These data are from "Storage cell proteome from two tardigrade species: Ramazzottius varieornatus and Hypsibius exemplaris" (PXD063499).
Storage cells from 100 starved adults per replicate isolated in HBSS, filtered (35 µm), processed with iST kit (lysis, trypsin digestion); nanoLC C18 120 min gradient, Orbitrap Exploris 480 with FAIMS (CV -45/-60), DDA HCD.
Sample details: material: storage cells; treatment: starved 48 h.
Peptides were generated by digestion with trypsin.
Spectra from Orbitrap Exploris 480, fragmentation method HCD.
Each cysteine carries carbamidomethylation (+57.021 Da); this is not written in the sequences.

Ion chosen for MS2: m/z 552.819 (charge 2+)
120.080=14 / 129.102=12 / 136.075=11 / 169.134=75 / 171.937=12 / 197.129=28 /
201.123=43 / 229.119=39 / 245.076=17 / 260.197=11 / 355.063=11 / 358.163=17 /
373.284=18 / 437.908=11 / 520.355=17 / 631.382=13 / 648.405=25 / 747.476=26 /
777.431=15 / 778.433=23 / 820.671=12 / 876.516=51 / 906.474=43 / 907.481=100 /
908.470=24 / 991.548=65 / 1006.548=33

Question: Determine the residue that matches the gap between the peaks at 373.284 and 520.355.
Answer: Spacing 147.071 -> phenylalanine (F), residue mass 147.068.

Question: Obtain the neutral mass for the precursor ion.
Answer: Result 1103.623 Da; calc: (m/z − 1.00728) × 2.

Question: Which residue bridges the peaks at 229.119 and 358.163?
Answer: The difference is 129.044, which corresponds to glutamate (E), residue mass 129.043.

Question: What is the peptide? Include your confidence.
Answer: LDEVQFLLK - firm, 99%

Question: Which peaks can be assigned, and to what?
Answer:
120.080 immonium F
129.102 y1-H2O
201.123 a2
229.119 b2
245.076 int. DE
260.197 y2
358.163 b3
373.284 y3
520.355 y4
631.382 y5-NH3
648.405 y5
747.476 y6
876.516 y7
991.548 y8

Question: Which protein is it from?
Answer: Uncharacterized protein (RvY_04905, A0A1D1UTU3, Ramazzottius varieornatus), residues 633 to 641 (other genes whose proteins hold it: 1).